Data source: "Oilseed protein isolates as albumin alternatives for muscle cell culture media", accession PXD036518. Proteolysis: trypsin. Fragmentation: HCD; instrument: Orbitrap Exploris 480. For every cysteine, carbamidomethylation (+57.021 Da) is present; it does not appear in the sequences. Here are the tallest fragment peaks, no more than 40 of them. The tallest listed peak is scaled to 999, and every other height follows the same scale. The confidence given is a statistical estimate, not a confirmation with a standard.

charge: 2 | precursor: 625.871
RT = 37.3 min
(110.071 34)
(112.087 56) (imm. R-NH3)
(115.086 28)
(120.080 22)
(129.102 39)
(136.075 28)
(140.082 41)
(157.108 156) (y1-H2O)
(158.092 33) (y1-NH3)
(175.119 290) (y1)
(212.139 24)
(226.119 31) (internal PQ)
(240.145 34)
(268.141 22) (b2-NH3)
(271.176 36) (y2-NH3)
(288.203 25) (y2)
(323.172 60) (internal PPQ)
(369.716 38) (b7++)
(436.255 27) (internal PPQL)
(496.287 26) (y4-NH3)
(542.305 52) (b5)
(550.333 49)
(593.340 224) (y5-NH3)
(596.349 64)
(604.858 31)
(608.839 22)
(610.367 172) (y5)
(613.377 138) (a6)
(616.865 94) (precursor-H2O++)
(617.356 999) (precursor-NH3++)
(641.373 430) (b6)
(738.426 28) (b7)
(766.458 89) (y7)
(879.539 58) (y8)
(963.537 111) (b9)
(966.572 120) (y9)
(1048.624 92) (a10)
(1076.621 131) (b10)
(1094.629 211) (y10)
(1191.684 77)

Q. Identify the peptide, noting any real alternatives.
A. RQSLGVPPQLR (0.99)

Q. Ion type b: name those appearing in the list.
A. b5, b6, b7, b9 and b10.